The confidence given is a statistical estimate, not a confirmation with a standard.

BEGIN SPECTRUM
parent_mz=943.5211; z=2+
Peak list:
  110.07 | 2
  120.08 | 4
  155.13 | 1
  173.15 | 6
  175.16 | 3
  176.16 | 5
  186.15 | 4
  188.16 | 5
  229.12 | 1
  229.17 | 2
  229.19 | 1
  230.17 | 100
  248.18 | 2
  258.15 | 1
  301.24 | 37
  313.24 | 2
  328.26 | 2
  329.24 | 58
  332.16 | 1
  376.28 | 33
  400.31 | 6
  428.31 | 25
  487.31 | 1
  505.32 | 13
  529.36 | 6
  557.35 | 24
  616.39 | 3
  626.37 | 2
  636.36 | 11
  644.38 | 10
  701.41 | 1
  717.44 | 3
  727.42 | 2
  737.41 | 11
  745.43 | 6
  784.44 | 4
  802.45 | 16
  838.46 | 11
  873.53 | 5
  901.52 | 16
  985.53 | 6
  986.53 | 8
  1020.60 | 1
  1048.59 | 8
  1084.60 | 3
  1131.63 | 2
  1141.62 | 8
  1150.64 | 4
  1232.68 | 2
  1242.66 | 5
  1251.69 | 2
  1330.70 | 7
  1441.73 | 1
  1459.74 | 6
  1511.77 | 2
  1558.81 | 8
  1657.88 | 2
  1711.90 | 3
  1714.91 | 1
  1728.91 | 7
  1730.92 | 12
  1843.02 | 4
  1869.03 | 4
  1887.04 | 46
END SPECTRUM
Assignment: (tmt)-VVESTGVFTTMEK(tmt) 0.99
Modifications: a TMT 6/10/11-plex tag on the N-terminus and a TMT 6/10/11-plex tag on K13
Calculated mass: 1885.0272 Da
Mass error: +0.2 ppm
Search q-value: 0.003
Source protein: Glyceraldehyde-3-phosphate dehydrogenase (GAPDH, P04406)
Protein positions: 95-107
Organism: Homo sapiens
Observed mass: 1885.028 Da
Interpreted peaks: 230.17 intact tag; 329.24 b(1); 301.24 a(1); 376.28 y(1); 428.31 b(2); 557.35 b(3); 901.52 b(7); 802.45 b(6); 505.32 y(2); 737.41 y(4); 636.36 y(3); 838.46 y(5); 644.38 b(4); 1048.59 b(8); 1141.62 y(8); 745.43 b(5); 529.36 a(3); 985.53 y(6); 400.31 a(2); 873.53 a(7); 1242.66 y(9); 784.44 b(6)-H2O; 120.08 imm(F); 717.44 a(5); 1084.60 y(7); 616.39 a(4); 727.42 b(5)-H2O; 1232.68 b(10)-H2O; 1131.63 b(9)-H2O; 626.37 b(4)-H2O; 487.31 y(2)-H2O; 1020.60 a(8); 229.12 int VE; 258.15 int TGV

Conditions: This sample is of Homo sapiens origin. Sample details: strain: iPSC line with NKX2-1 GFP and SFTPC tdTomato reporters; material: iPSC-derived alveolar epithelial type 2 cells; genotype: doxycycline-inducible KRAS G12D in AAVS1; extract: whole proteome; tmt mix: doxycycline vs vehicle. The protease used was trypsin. Spectra from Q Exactive HF-X. Peaks come from MaxQuant's processed lists, in which most multiply charged fragments are given as 1+.